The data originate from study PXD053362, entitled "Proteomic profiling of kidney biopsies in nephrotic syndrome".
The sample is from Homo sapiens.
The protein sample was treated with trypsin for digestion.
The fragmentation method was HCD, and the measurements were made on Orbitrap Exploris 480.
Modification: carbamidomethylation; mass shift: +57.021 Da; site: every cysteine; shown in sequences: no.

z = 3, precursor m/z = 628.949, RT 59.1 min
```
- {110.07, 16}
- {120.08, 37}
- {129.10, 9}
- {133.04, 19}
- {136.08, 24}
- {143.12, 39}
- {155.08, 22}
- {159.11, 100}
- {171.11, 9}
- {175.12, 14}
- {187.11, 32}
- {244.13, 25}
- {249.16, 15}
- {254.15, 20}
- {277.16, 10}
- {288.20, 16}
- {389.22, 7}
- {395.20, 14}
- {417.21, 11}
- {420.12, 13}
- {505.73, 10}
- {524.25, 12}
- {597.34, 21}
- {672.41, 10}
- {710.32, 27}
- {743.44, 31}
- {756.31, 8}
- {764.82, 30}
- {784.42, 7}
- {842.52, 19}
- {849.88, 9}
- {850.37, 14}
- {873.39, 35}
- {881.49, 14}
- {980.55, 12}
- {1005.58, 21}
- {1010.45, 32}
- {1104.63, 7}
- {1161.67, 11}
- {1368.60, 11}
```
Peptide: SVGICGSDVHYWEYGR - 99%
Formula: C83H117N23O26S; Calculated monoisotopic mass: 1883.8261 Da; Matched intensity: 62%; Cleavages seen: 10 of 15; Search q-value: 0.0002; Species: Homo sapiens; Specificity: one end was not made by the enzyme; Order not fixed by the main ion series: S1-V2, G6-V9, Y14-G15
Assignments:
110.07 immonium H
133.04 immonium C(cam)
136.08 immonium Y
143.12 int(GI-CO)
159.11 a2+
171.11 int(GI)
175.12 y1+
187.11 b2+
244.13 b3+
395.20 y3+
420.12 int(CGSD)
505.73 y7++
524.25 y4+
710.32 y5+
756.31 y12-NH3++
764.82 y12++
849.88 y14++
850.37 y14++ isotope
873.39 y6+
1010.45 y7+
1368.60 y11+